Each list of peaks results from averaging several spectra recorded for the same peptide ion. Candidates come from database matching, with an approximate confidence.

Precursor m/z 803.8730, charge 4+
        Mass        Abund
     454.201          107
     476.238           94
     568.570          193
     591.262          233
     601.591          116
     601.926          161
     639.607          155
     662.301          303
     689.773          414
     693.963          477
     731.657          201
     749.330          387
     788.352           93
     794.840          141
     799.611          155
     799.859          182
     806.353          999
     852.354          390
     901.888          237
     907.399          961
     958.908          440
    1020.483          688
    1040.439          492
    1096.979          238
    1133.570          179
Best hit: AHSGDVHC(+57.02)VDWNPLDVNYILTGSADN(+0.98)SVR - probable, 90%
Formula: C137H206N40O48S | Share of listed intensity explained: 99% | Cleavages seen: 13 of 28
Matched peaks:
y4	476.238
y5 +D	591.262
y6 +A	662.301
y7 +S	749.330
y8 +G	806.353
y9 +T	907.399
y9²⁺	454.201
y10 +L	1020.483
y11 +I	1133.570
b12²⁺	689.773
b14²⁺ +PL	794.840
b15²⁺ +D	852.354
b15³⁺	568.570
b16²⁺ +V	901.888
b16³⁺	601.591
b17²⁺ +N	958.908
b17³⁺	639.607
b18²⁺ +Y	1040.439
b18³⁺	693.963
b19²⁺ +I	1096.979
b19³⁺	731.657
precursor-NH3⁴⁺	799.611
b16³⁺ 13C	601.926
precursor-NH3⁴⁺ 13C	799.859

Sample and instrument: This sample is of Zea mays origin. Fragmentation used: CID.